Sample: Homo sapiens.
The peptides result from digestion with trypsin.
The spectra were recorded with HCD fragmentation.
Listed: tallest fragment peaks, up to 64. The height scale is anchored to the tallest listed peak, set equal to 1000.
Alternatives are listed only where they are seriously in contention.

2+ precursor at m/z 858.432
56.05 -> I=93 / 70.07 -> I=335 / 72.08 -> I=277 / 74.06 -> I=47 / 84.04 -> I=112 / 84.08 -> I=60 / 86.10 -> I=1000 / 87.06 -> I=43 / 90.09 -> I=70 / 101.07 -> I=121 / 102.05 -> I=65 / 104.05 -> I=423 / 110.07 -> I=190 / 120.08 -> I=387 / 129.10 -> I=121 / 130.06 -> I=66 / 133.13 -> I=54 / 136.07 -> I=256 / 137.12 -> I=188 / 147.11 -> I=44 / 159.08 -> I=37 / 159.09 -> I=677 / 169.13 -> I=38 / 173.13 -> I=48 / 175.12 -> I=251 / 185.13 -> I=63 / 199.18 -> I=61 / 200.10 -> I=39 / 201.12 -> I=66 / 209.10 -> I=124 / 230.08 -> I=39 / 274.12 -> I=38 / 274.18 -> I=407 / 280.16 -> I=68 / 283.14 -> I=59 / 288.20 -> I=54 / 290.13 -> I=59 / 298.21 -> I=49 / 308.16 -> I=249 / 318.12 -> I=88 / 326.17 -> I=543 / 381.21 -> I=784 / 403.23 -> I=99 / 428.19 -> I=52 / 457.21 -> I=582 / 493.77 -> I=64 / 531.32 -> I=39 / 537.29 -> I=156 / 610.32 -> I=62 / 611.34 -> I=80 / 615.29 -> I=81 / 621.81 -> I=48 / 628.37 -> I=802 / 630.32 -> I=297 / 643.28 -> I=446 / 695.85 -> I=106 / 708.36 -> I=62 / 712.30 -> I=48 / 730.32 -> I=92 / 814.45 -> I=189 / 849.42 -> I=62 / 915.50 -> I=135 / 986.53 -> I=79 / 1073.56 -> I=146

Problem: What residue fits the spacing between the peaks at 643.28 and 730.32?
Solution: Observed difference: 87.04. Matching residue: serine (S). Residue mass: 87.03.

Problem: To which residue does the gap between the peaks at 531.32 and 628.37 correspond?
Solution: Delta = 97.05; match: proline (P) (residue mass 97.05).

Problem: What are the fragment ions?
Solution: 175.12 = y1; 274.18 = y2; 403.23 = y3; 531.32 = y4; 628.37 = y5; 814.45 = y6; 915.50 = y7; 986.53 = y8; 493.77 = y8²⁺; 1073.56 = y9; 537.29 = y9²⁺; 630.32 = y10²⁺; 695.85 = y11²⁺; 326.17 = b3; 457.21 = b4; 643.28 = b5; 730.32 = b6; 611.34 = y5-NH3; 621.81 = y10-NH3²⁺; 308.16 = b3-H2O; 712.30 = b6-H2O; 84.04 = a1; 615.29 = a5; 849.42 = precursor-H2O²⁺; 159.08 = internal-SA; 274.12 = internal-WS; 290.13 = internal-MW-CO; 318.12 = internal-MW; 70.07 = Imm-P; 72.08 = Imm-V; 74.06 = Imm-T; 84.08 = Imm-K-NH3; 86.10 = Imm-L/I; 101.07 = Imm-Q; 102.05 = Imm-E; 104.05 = Imm-M; 159.09 = Imm-W

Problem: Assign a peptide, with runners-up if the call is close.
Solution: (-17.03)-QTLMWSATWPKEVR
Confidence: 99%